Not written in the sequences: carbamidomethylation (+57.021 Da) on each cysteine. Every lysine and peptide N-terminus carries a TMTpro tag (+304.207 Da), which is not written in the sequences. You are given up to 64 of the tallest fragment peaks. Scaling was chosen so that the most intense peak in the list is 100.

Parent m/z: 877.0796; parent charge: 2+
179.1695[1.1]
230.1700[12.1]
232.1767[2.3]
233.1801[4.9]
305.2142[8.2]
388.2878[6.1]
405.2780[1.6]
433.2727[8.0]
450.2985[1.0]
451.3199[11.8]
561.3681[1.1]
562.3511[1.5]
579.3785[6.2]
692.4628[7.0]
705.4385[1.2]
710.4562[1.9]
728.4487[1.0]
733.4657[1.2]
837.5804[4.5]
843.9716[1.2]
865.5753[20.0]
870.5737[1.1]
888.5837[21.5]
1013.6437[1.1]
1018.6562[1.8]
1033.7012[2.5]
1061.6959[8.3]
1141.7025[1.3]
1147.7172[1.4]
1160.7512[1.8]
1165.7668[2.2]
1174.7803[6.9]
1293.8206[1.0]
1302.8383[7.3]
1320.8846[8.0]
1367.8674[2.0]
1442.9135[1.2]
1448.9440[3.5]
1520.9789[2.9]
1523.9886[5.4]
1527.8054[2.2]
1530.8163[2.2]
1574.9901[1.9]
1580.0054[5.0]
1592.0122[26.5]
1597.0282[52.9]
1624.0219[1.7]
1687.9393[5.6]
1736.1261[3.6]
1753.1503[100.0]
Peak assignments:
305.2142: whole tag
405.2780: a1
433.2727: b1
451.3199: y1
561.3681: y2-H2O
562.3511: y2-NH3
579.3785: y2
692.4628: y3
837.5804: a2
865.5753: b2
888.5837: y5
1033.7012: a4
1061.6959: b4
1174.7803: b5
1302.8383: b6
1320.8846: y6
1753.1503: prec
What it could be:
#1 QKPVLQK: 0.99
Mods: only the fixed ones
Molecular formula: C62[13C]21H144N14[15N]6O19
Protein: 2-oxoglutarate dehydrogenase complex component E1 (OGDH, A0A9F2NUW0)
Taxon: Python bivittatus
Measured neutral mass: 1752.145 Da
Residues the ladder does not order: P3-V4

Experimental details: Derived from Python bivittatus. Ventricle lysed in SDS buffer, reduced/alkylated, SP3 digestion with Lys-C/trypsin, TMTpro 16-plex labelling, high-pH reversed-phase fractionation into 12 fractions, nano C18 LC on Q Exactive HF-X, HCD MS2 data-dependent top-15. Protease used: trypsin. Analysis was carried out on Q Exactive HF-X. The software merged each recognised isotope cluster into one peak at charge 1.